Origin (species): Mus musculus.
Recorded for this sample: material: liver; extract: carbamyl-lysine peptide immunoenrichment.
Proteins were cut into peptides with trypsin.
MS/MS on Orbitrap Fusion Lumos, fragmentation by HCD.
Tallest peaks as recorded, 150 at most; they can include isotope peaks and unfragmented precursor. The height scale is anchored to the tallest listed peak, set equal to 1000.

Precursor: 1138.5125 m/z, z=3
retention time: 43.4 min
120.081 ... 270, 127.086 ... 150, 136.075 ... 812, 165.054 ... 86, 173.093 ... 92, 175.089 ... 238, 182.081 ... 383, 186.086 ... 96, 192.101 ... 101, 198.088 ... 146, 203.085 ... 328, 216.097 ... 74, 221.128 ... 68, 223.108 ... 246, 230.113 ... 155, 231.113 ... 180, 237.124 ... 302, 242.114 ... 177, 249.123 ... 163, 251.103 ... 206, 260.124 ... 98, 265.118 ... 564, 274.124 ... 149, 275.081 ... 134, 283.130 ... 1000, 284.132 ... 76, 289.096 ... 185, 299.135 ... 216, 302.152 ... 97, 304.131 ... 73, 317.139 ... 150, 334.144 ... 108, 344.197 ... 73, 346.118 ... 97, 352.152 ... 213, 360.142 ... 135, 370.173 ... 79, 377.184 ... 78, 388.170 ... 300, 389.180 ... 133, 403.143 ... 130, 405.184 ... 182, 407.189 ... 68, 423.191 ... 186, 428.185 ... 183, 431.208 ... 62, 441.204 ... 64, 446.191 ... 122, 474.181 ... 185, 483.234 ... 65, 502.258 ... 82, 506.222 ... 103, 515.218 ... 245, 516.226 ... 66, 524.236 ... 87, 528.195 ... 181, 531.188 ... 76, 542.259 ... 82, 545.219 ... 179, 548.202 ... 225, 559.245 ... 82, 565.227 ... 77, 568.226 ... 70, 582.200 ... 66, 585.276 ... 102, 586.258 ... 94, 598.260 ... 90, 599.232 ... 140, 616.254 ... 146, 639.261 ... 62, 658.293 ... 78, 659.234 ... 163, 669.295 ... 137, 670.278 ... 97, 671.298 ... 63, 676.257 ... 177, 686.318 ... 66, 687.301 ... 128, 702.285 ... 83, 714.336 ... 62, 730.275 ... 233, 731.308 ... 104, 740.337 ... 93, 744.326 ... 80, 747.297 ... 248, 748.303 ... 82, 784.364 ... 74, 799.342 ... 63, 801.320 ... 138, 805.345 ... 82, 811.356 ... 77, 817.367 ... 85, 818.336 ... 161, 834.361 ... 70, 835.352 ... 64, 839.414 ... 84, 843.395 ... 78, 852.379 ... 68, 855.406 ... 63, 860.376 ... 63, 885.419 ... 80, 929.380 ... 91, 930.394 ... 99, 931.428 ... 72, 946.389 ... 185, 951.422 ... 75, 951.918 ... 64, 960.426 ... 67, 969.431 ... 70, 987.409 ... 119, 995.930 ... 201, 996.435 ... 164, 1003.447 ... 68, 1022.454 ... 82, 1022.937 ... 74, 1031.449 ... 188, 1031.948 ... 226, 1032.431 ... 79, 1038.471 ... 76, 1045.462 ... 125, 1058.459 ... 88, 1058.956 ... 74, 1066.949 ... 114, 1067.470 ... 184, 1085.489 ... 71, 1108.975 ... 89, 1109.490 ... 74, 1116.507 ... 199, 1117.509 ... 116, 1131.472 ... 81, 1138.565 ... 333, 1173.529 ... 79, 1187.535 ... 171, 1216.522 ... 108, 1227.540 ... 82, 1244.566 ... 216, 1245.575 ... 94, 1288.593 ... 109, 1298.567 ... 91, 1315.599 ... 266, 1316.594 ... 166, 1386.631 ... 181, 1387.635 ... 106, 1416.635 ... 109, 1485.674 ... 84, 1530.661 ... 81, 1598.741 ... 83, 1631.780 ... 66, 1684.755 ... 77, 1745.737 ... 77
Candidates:
#1 AMANC(cam)QAAQGQYVHTGSSGAAATQSLFTASYTY | confident
Modified residues: carbamidomethylation on C5 | Molecular formula: C145H217N41O51S2 | Calculated monoisotopic mass: 3412.5089 Da | Mass error: +2.0 ppm | Cleavages seen: 18 of 32 | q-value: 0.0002 | Taxon: Mus musculus | Precursor neutral mass: 3412.516 Da | Order taken from the database: A1-M2, G10-Q11, Y12-H14, T15-G19, T23-L26, F27-S30
Peak annotations: y2 (283.13), imm Y (136.08), y2-18 (265.12), y1 (182.08), b2 (203.09), b4 (388.17), imm F (120.08), b7 (747.30), internal-SY-28 (223.11), y4-18 (515.22), a2 (175.09), b7-17 (730.28), b21^2+i (1031.95), b5 (548.20), internal-SYT (352.15), internal-SY (251.10), b20^2 (995.93), b21^2 (1031.45), internal-TASY (423.19), internal-ANC(cam)Q (474.18), b9 (946.39), internal-C(cam)Q (289.10), y3-18 (428.19), internal-FT-18 (231.11), b6 (676.26), internal-TAS-18 (242.11), b20^2+i (996.44), internal-FT (249.12), b6-17 (659.23), b8 (818.34), internal-TQ (230.11), b3 (274.12), internal-QS-18 (198.09), b8-17 (801.32), internal-NC(cam) (275.08), internal-NC(cam)Q (403.14), y6-18 (687.30), y3 (446.19), b20-17^2 (987.41), b22^2 (1066.95), b25-17^2 (1216.52), internal-TAS (260.12), internal-ANC(cam) (346.12), internal-AN (186.09), y5-18 (586.26), internal-AT (173.09), b9-17 (929.38), b23-17^2 (1108.98), b22-17^2 (1058.46), b7+i (748.30), b21-18^2 (1022.45), b14 (1530.66), b11 (1131.47), y2+i (284.13), b19-18^2 (951.42), internal-QS (216.10), b22-17^2+i (1058.96), b21-17^2 (1022.94), y7-18 (834.36), y7 (852.38), internal-FT-28 (221.13), b19^2 (960.43), y4-18+i (516.23), b19-18^2+i (951.92)